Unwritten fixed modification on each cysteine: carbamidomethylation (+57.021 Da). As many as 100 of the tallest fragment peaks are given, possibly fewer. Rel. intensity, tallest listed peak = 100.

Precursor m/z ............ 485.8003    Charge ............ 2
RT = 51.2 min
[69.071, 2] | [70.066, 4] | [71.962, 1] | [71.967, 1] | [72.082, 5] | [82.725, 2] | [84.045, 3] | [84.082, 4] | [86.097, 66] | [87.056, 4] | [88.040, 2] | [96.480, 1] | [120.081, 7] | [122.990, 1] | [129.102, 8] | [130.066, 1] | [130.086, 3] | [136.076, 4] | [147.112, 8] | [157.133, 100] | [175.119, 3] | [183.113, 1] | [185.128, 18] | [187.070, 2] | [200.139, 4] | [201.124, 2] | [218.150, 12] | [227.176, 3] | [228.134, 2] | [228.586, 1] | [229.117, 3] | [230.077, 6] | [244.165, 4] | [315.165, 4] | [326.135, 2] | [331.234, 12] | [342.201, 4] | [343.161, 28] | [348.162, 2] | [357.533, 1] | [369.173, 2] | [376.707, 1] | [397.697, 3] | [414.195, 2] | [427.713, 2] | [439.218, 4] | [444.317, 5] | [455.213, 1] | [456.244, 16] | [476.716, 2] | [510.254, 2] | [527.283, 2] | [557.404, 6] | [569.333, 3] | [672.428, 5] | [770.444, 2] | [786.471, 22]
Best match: AINDLLIAK
Confidence in the match: very strong, 99%
Theoretical neutral mass: 969.5859 Da
Mass error: +0.2 ppm
Backbone bonds with an ion: 7 of 8
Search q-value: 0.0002
From protein: Glutamate decarboxylase (ASPBRDRAFT_46120, A0A1L9UAY6)
Location: 242-250
Organism: Aspergillus brasiliensis
Stretches of unproven order: A1-I2
Fragment ions:
84.082  K-NH3 immonium
86.097  L/I immonium
87.056  N immonium
88.040  D immonium
129.102  y1-H2O
130.086  y1-NH3
147.112  y1
157.133  a2
185.128  b2
200.139  y2-H2O
201.124  y2-NH3
218.150  y2
227.176  int(LL)
228.134  int(IN)
229.117  int(DL)
230.077  int(ND)
331.234  y3
342.201  int(DLL)
343.161  int(IND)
414.195  b4
444.317  y4
456.244  int(INDL)
510.254  b5-NH3
527.283  b5
557.404  y5
672.428  y6
786.471  y7

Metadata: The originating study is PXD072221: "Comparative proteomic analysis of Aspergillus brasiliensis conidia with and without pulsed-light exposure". Sample: Aspergillus brasiliensis CBS 101740. The sample: strain: CBS 101740; material: conidia; treatment: untreated control; dose: 0 J/cm2. The digest was prepared with trypsin. Mass spectrometer used: Q Exactive HF.